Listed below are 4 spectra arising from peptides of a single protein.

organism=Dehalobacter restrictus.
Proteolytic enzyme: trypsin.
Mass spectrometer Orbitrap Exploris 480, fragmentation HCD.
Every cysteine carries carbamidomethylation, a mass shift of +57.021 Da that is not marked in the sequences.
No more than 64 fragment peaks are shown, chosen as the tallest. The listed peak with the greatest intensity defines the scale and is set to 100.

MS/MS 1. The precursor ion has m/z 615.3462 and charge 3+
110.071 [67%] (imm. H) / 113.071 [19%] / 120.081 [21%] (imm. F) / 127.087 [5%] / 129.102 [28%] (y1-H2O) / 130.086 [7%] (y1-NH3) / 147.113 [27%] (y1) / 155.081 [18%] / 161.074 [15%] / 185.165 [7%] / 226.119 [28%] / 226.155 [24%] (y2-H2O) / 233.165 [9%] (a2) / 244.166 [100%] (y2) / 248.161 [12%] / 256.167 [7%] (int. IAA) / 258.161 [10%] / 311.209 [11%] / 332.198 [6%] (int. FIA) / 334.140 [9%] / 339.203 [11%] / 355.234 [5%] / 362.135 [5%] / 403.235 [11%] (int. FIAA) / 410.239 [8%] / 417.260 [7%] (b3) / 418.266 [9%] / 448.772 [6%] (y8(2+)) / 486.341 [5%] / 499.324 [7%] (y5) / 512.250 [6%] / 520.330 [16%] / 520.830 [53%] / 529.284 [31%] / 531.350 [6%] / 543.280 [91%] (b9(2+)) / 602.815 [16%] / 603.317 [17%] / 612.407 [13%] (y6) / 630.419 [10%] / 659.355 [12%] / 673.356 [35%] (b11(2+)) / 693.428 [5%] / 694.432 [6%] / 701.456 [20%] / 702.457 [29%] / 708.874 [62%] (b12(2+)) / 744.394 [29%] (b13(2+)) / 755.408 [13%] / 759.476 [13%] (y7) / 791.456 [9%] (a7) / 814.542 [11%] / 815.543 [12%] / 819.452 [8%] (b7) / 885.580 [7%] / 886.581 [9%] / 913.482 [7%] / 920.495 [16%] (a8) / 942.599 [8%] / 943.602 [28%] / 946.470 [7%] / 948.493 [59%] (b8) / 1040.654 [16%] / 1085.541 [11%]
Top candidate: LFRPFSAEHFIAALPK
Confidence in the match: confident, 99%
Probably co-isolated: GMPGAIAVLAVTK [z=2] - y2 248.161, y4 418.266, y5 531.350, y6 630.419, y7 701.456, y8 814.542, y9 885.580, y10 942.599

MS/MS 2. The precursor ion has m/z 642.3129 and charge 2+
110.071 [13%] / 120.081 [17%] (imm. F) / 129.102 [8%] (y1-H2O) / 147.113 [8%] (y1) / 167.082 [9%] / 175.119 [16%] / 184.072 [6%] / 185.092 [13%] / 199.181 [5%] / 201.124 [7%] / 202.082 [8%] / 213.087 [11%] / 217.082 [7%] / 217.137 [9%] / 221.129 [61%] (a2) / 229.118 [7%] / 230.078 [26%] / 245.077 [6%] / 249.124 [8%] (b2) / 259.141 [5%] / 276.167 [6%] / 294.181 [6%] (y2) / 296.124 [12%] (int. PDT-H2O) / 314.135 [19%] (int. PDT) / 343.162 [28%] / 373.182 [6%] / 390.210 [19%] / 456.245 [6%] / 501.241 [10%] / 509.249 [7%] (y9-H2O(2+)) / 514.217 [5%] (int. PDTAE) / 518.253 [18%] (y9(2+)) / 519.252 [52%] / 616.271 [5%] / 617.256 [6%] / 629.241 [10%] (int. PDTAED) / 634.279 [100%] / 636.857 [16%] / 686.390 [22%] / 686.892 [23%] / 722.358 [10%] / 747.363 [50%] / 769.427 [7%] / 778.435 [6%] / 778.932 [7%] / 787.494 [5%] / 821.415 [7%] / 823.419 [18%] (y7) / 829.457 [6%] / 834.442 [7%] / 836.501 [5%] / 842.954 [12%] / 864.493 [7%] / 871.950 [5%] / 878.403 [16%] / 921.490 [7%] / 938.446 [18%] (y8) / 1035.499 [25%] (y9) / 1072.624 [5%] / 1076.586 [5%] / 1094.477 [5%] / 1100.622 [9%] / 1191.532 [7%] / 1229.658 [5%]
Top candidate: TFPDTAEDLFK
Confidence in the match: confident, 99%
Probably co-isolated: NDLLEHVVRPVVPSEMLDENTR [z=4] - y1 175.119, b2 230.078, y2 276.167, b3 343.162, y3 390.210, b4 456.245, y4 519.252, y5 634.279, y6 747.363, b7 821.415, y7 878.403, b9 1076.586, y9 1094.477, y10 1191.532

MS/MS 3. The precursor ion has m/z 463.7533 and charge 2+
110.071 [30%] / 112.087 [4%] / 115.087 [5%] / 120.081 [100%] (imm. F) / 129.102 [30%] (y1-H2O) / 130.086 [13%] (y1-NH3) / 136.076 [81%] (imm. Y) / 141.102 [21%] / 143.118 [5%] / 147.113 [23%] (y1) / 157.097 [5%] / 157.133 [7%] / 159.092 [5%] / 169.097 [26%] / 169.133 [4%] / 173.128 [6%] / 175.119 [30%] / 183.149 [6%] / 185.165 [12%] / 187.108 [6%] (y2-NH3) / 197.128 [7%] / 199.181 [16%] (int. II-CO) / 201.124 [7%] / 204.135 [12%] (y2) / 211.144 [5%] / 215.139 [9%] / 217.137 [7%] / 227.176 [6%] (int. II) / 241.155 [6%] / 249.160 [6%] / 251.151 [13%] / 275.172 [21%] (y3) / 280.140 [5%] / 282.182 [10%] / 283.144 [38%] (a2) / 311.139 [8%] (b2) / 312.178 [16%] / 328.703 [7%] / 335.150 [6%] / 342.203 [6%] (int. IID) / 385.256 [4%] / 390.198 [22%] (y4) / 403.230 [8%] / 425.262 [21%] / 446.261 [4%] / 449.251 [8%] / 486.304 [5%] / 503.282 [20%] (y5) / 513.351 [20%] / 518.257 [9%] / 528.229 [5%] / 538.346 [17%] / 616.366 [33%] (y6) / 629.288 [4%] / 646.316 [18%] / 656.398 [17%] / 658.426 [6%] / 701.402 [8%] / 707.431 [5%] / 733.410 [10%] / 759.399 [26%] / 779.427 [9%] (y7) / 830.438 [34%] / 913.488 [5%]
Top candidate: FYIIDAGK
Confidence in the match: confident, 99%

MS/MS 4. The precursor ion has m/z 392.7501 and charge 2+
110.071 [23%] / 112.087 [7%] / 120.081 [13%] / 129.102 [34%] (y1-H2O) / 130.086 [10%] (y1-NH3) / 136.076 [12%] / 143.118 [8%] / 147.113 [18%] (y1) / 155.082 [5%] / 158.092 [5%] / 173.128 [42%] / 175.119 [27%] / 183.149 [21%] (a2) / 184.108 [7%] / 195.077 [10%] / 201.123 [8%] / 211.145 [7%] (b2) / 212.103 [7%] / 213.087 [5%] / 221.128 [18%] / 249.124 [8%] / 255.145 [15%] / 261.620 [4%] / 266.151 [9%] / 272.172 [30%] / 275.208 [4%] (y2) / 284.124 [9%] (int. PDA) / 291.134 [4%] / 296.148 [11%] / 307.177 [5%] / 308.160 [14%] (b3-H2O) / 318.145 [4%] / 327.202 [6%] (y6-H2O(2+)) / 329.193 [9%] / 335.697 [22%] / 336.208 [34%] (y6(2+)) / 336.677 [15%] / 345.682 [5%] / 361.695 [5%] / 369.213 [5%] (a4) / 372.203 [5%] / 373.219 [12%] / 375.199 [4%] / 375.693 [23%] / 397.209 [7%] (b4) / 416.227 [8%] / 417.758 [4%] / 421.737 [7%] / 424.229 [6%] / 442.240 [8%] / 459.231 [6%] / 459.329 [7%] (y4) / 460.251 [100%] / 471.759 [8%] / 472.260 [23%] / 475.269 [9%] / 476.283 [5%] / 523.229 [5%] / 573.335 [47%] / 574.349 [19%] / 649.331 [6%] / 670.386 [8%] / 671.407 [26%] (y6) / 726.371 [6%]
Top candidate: LPDALKK
Confidence in the match: confident, 98%

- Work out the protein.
  Pyruvate:ferredoxin oxidoreductase (nifJ, A0A857DFJ8).

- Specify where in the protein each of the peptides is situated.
  LFRPFSAEHFIAALPK (303-318), LPDALKK (523-529), FYIIDAGK (538-545), TFPDTAEDLFK (1146-1156).

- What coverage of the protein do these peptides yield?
  The coverage comes to 42 of 1178 residues, or 4%.